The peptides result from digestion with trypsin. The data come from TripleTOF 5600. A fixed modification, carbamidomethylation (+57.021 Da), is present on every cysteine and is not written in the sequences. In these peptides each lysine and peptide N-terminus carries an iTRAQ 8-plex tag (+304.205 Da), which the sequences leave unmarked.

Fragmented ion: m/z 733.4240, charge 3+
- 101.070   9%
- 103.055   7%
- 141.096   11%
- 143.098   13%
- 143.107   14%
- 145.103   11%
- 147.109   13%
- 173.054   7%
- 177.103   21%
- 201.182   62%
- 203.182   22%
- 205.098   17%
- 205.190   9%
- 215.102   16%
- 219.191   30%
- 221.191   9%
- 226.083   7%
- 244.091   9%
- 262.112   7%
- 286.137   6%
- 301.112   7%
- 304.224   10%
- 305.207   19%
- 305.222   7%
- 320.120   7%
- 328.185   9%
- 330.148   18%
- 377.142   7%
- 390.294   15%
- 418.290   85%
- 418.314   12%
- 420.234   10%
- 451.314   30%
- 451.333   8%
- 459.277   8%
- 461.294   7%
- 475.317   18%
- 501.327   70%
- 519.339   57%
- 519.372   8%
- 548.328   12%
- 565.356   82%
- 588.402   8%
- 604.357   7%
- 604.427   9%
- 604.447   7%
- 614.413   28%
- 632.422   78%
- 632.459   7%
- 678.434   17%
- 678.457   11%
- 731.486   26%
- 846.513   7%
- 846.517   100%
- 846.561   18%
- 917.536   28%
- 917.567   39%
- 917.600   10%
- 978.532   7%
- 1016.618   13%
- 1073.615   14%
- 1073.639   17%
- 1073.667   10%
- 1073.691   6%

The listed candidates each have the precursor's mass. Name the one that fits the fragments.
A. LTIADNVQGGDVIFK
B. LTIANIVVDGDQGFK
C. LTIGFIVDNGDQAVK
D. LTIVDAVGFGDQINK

Answer: D
Matched b and y ions: 4 for A, 4 for B, 4 for C and 11 for D.

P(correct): 0.99
Peak identities: y1 +K (451.31), y2 +N (565.36), y3 +I (678.43), y6 +GDQ (978.53), b1 +L (418.29), b2 +T (519.34), b3 +I (632.42), b4 +V (731.49), b5 +D (846.52), b6 +A (917.57), b7 +V (1016.62), b8 +G (1073.64), y2-NH3 (548.33), b2-H2O (501.33), b3-H2O (614.41), a1 (390.29), a3 (604.43), GD internal (173.05), VD internal (215.10), DQ internal (244.09), VDA internal (286.14), GDQ internal (301.11), FGD internal (320.12), IVD internal (328.19), GFGD internal (377.14), immonium Q (101.07), tag ion (305.21)